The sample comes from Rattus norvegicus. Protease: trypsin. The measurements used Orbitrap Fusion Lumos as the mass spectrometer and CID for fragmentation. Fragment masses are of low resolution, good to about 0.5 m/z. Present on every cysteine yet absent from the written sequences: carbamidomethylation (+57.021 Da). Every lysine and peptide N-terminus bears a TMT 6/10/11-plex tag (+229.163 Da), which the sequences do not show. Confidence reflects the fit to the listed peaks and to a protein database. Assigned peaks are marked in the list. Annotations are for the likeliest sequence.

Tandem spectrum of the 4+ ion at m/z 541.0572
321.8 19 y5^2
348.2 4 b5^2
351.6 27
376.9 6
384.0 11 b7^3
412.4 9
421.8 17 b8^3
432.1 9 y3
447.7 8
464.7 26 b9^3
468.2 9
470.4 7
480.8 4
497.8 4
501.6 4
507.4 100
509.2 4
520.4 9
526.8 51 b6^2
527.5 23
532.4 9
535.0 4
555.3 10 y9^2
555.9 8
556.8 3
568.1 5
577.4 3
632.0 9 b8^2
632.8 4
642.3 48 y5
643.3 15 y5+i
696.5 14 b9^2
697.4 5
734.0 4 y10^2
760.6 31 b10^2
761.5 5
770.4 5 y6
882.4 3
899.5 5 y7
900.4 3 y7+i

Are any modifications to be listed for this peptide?
No.

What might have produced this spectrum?
HGAAEKPIEQPIQER
Match confidence: high

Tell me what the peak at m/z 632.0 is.
m/z 632.0: b8^2, the first 8 residues (HGAAEKPI), charge 2+.

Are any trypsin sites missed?
Missed cleavages: none.

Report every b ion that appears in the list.
b5, b6, b7, b8, b9 and b10.

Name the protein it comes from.
Acyl-CoA synthetase family member 3 (Acsf3, D3ZUX7), residues 259 to 273.